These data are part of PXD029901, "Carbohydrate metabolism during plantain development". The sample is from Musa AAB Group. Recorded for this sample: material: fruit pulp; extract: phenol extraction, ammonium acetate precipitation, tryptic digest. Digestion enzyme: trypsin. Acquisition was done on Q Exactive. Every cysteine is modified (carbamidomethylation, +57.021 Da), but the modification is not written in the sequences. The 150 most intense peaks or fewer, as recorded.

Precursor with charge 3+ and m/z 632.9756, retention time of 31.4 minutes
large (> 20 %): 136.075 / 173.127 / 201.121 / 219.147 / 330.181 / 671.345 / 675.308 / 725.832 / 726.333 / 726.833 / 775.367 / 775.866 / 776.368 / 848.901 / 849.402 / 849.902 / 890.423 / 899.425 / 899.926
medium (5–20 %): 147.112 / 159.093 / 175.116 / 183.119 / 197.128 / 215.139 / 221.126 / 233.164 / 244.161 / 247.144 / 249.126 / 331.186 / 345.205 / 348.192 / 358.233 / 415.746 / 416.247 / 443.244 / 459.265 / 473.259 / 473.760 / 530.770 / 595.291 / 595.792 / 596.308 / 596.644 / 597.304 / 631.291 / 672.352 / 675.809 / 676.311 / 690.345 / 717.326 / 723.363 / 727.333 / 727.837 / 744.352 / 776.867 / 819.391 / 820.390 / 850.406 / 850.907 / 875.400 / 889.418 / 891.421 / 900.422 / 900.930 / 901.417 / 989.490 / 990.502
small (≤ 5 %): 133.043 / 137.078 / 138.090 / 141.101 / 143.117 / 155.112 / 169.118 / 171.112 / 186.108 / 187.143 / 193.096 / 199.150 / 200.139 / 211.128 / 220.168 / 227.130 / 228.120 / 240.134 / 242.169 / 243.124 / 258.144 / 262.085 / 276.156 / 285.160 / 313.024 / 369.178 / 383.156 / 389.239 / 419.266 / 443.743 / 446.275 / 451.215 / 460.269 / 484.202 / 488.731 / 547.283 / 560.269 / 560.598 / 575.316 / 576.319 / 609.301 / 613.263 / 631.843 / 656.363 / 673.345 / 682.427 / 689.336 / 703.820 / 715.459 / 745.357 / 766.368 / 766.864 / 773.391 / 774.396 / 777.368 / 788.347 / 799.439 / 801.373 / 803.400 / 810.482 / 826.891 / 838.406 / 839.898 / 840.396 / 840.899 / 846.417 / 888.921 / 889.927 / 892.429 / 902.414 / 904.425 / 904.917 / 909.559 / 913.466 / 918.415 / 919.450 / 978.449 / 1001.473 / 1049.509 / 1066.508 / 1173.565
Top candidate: VTFVTCEDDDRIASIR
How sure: 99%
PTMs: only the fixed ones
Explained intensity: 67%
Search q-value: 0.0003
Measured neutral mass: 1895.905 Da
Stretches of unproven order: R11-I12, A13-I15
Assignments: 175.116 is y1 | 446.275 is y4 | 715.459 is y6 | 358.233 is y6^2 | 415.746 is y7^2 | 473.259 is y8^2 | 530.770 is y9^2 | 595.291 is y10^2 | 675.308 is y11^2 | 725.832 is y12^2 | 775.367 is y13^2 | 848.901 is y14^2 | 899.425 is y15^2 | 201.121 is b2 | 348.192 is b3 | 766.368 is y13-18^2 | 839.898 is y14-18^2 | 890.423 is y15-18^2 | 330.181 is b3-18 | 717.326 is b12-18^2 | 173.127 is a2 | 219.147 is internal-FV-28 | 247.144 is internal-FV | 262.085 is internal-TC | 133.043 is C(cam) immonium | 331.186 is b3-18+i | 416.247 is y7^2+i | 473.760 is y8^2+i | 595.792 is y10^2+i | 675.809 is y11^2+i | 676.311 is y11^2+2i | 726.333 is y12^2+i | 726.833 is y12^2+2i | 727.333 is y12^2+3i | 766.864 is y13-18^2+i | 775.866 is y13^2+i | 776.368 is y13^2+2i | 776.867 is y13^2+3i | 840.396 is y14-18^2+i | 840.899 is y14-18^2+2i | 849.402 is y14^2+i | 849.902 is y14^2+2i | 850.406 is y14^2+3i | 899.926 is y15^2+i | 900.422 is y15^2+2i | 900.930 is y15^2+3i